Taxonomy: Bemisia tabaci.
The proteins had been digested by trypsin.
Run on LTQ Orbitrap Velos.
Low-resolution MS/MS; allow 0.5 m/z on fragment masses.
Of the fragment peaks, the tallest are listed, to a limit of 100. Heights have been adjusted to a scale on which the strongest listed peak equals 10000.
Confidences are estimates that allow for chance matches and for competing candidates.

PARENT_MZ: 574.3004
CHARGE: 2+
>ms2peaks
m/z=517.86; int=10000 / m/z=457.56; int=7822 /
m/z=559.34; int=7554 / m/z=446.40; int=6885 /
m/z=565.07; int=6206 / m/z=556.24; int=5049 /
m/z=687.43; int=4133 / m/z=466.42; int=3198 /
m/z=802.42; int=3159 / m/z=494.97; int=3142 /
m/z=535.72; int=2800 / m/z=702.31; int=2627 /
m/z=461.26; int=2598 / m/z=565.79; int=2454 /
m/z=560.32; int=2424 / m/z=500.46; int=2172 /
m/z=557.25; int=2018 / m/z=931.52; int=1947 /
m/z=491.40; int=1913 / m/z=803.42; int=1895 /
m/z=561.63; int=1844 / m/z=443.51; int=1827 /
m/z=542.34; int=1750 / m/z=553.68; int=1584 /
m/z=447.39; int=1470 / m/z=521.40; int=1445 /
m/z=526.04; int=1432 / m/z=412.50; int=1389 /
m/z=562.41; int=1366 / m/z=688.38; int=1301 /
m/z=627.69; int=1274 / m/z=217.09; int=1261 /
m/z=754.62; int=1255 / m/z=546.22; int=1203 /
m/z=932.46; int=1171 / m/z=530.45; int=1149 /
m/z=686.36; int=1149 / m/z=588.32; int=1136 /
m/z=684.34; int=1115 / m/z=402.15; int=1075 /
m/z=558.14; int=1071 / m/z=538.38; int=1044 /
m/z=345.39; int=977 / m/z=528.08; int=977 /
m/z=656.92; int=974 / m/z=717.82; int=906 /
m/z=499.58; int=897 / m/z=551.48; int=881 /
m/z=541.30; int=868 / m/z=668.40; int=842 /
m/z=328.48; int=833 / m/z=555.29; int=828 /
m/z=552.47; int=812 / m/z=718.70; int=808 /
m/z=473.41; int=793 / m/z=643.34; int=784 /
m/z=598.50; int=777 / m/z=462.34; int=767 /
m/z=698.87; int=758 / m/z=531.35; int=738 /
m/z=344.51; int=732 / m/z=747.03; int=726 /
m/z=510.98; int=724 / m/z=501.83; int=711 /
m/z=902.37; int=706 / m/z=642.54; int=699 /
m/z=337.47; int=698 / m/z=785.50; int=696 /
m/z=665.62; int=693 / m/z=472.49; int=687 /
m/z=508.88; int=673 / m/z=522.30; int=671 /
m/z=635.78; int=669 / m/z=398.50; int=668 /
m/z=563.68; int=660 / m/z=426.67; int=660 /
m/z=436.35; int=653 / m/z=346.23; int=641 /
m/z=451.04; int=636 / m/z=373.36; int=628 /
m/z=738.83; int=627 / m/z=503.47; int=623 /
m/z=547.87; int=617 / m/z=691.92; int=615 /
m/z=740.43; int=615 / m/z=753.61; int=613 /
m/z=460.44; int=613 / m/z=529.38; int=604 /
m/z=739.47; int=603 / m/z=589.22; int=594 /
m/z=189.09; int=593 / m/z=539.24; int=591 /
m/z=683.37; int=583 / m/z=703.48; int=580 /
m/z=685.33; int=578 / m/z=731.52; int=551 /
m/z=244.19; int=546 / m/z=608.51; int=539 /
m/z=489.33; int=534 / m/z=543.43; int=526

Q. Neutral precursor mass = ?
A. 1146.586 Da, the result of (m/z minus 1.00728) times 2.

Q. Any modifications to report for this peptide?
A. No modifications to list.

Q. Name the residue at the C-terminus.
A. Arginine (R).

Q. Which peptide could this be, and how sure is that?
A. SEEDKLTVAR
Probability: 99%

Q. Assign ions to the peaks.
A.
189.09 → a2
217.09 → b2
446.40 → y4
447.39 → y4 isotope
461.26 → b4
462.34 → b4 isotope
466.42 → y8^2
541.30 → y5-H2O
542.34 → y5-NH3
543.43 → y5-NH3 isotope
559.34 → y5
560.32 → y5 isotope
565.07 → precursor-H2O^2
684.34 → b6-H2O
687.43 → y6
688.38 → y6 isotope
702.31 → b6
703.48 → b6 isotope
802.42 → y7
902.37 → b8
931.52 → y8
932.46 → y8 isotope

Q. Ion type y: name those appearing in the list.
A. y4, y5, y6, y7 and y8.